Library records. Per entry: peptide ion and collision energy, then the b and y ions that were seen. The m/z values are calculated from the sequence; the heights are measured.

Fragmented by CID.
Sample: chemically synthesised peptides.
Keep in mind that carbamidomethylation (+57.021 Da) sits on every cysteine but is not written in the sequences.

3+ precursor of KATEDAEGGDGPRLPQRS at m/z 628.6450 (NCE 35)
200.139,"1" b2
430.230,"2" b4
455.764,"100" y8^2
487.262,"5" y4
516.217,"1" b11^2
545.257,"6" b5
570.299,"12" y11^2
600.346,"5" y5
634.821,"2" y12^2
642.794,"1" b13^2
670.339,"33" y13^2
699.336,"1" b14^2
727.853,"26" y14^2
745.336,"3" b7
792.374,"17" y15^2
811.892,"2" b16^2
842.898,"62" y16^2
878.416,"76" y17^2
910.522,"5" y8
974.406,"29" b10

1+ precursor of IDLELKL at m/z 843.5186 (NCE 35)
260.197,"10" y2
342.202,"16" b3
373.281,"26" y3
471.245,"100" b4
502.324,"8" y4
584.329,"99" b5
615.408,"91" y5
712.424,"81" b6
730.435,"29" y6

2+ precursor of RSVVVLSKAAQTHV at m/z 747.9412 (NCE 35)
255.145,"5" y2
343.209,"2" b3
356.193,"3" y3
371.235,"3" b7^2
442.277,"6" b4
470.801,"2" b9^2
484.251,"3" y4
506.319,"2" b10^2
527.306,"5" y10^2
541.346,"32" b5
555.289,"8" y5
570.348,"1" b11^2
576.840,"36" y11^2
626.326,"9" y6
654.430,"12" b6
669.891,"4" y13^2
689.402,"100" b13^2
741.462,"1" b7
841.453,"8" y8
869.557,"12" b8
940.594,"10" b9
954.537,"5" y9
1011.631,"6" b10
1053.605,"2" y10
1139.690,"15" b11
1152.674,"1" y11
1240.737,"11" b12
1338.774,"2" y13